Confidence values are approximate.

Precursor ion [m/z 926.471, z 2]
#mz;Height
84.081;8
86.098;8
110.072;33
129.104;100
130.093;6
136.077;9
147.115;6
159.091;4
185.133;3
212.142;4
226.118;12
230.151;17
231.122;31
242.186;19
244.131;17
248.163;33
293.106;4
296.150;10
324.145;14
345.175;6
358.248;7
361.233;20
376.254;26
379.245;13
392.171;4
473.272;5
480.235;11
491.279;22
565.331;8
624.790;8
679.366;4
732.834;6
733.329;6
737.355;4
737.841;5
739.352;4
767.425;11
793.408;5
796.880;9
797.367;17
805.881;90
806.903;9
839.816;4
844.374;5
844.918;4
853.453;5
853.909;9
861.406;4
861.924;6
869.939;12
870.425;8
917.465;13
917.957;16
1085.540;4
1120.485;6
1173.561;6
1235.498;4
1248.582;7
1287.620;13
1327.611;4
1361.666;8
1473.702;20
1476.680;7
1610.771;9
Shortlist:
- IKHWNNYEYIDKTK [very strong]
Modified residues: none | Formula: C86H126N22O24 | Cleavages seen: 12 of 13 | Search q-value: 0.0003 | Protein match: Multiple inositol polyphosphate phosphatase 1 (100578307, A0A7M7G9X0) | Protein positions: 113-126 | Neutral mass: 1850.927 Da | Order taken from the database: Y7-E8
Fragment annotation: Imm-K-NH3 84.081; Imm-L/I 86.098; Imm-H 110.072; y1-H2O 129.104; Imm-Y 136.077; y1 147.115; Imm-W 159.091; y2-H2O 230.151; b2 242.186; DK internal 244.131; y2 248.163; HW-CO internal 296.150; HW internal 324.145; DKT internal 345.175; y3-H2O 358.248; b3-H2O 361.233; y3 376.254; b3 379.245; y4-H2O 473.272; y4 491.279; b4 565.331; b9 2+ 624.790; b5 679.366; y11 2+ 737.355; y6 767.425; b6 793.408; y12-H2O 2+ 796.880; y12-NH3 2+ 797.367; y12 2+ 805.881; b13-NH3 2+ 844.918; y13-NH3 2+ 861.406; y13 2+ 869.939; p-H2O 2+ 917.465; p-NH3 2+ 917.957; b8 1085.540; y9 1173.561; b9 1248.582; y10 1287.620; b10 1361.666; y11 1473.702; b11 1476.680; y12 1610.771

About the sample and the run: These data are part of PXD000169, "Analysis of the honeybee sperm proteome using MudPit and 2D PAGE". The sample was taken from Apis mellifera. The study catalogues the proteins of honeybee sperm. Sperm was separated from seminal fluid of pooled ejaculates from sexually mature males and analysed by 2D PAGE with LC-MS of spots and by gel-free MudPIT. Sample conditions: material: sperm; time: adult male, 2-3 weeks after emergence; method: MudPIT, strong cation exchange then C18, Agilent QTOF. Digestion: trypsin.